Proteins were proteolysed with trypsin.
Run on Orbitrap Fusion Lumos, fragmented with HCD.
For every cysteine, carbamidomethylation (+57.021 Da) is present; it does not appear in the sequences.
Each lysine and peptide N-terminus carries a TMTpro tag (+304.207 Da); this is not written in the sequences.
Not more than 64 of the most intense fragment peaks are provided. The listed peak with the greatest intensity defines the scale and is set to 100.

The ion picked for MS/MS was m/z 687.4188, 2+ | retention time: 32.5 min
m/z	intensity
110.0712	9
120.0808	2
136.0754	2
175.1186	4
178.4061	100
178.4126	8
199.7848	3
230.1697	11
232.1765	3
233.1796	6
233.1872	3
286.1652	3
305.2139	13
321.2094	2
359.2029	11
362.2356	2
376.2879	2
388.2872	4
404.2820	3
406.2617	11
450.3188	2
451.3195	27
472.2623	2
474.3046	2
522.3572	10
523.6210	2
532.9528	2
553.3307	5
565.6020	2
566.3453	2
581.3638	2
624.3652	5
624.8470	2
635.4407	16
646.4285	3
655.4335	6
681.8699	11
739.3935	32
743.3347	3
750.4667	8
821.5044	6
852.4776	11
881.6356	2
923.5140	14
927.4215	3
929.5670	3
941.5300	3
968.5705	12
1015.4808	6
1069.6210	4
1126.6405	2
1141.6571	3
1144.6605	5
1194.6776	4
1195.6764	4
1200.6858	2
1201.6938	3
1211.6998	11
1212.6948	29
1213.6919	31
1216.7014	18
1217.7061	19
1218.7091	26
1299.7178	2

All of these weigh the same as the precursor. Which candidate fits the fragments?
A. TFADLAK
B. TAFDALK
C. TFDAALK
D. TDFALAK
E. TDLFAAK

Answer: A

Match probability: 99%
Fragment matches: 120.0808 = immonium F | 305.2139 = cleaved tag | 406.2617 = b1 | 451.3195 = y1 | 522.3572 = y2 | 553.3307 = b2 | 624.3652 = b3 | 635.4407 = y3 | 739.3935 = b4 | 750.4667 = y4 | 821.5044 = y5 | 852.4776 = b5 | 923.5140 = b6 | 968.5705 = y6